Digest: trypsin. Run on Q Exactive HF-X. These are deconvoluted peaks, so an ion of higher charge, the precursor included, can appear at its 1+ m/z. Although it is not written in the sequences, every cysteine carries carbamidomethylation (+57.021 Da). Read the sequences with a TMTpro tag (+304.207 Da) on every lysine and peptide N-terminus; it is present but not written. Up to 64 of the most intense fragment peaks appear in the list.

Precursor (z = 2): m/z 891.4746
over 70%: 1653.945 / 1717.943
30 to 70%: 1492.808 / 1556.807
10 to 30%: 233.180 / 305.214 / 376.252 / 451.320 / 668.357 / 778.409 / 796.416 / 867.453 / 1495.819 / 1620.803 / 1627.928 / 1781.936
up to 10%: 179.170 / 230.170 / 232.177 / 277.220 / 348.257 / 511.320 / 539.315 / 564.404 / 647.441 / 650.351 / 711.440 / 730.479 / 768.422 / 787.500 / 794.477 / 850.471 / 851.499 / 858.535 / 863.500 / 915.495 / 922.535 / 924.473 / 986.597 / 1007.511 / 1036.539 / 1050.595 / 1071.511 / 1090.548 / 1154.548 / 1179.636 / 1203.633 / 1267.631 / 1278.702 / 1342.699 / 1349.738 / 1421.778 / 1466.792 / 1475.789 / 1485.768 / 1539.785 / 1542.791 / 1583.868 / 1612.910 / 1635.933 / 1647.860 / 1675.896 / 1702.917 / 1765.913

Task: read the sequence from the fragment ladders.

For precursor m/z 891.4746 and charge 2+: neutral mass 1780.935 Da.

The y series goes from the C-terminus, and its starting value is water plus a proton (19.018):
y1 451.320: +432.302 = K(+304.21)
y2 564.404: +113.084 = L/I
y3 711.440: +147.036 = M(+15.99)
y5 915.495: +204.055 = a gap (could be G + M(+15.99), in either order)
Step from the last y ion to MH+: 866.45 = a gap, left open

From a start of one proton (1.007), the b ions read from the N-terminal end:
b1 376.252: +375.245 = A with the terminal +304.21
b2 539.315: +163.063 = Y
b3 668.357: +129.042 = E
b4 796.416: +128.059 = Q
b5 867.453: +71.037 = A
b6 924.473: +57.020 = G
b7 1071.511: +147.038 = M(+15.99)
MH+ - H2O - last b ion: 692.42 = a gap, left open

The peptide matched here is AYEQAGM[+15.9949]M[+15.9949]LK; its mass is calculated as 1780.935 Da. Telling L from I takes more than these masses.

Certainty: 0.99
Labelled peaks: parent (1781.936); b1 (376.252); y1 (451.320); b4 (796.416); b3 (668.357); b5 (867.453); b4-H2O (778.409); intact tag (305.214); b2 (539.315); y5-CH4SO (851.499); b6 (924.473); y2 (564.404); y6-CH4SO (922.535); y3-CH4SO (647.441); a2 (511.320); a1 (348.257); b7-CH4SO (1007.511); y9-CH4SO (1342.699); b8-CH4SO (1154.548); b7 (1071.511); b9-CH4SO (1267.631); y7-CH4SO (1050.595); b3-H2O (650.351); y8-CH4SO (1179.636); y3 (711.440); a4 (768.422); y5 (915.495); y4-CH4SO (794.477)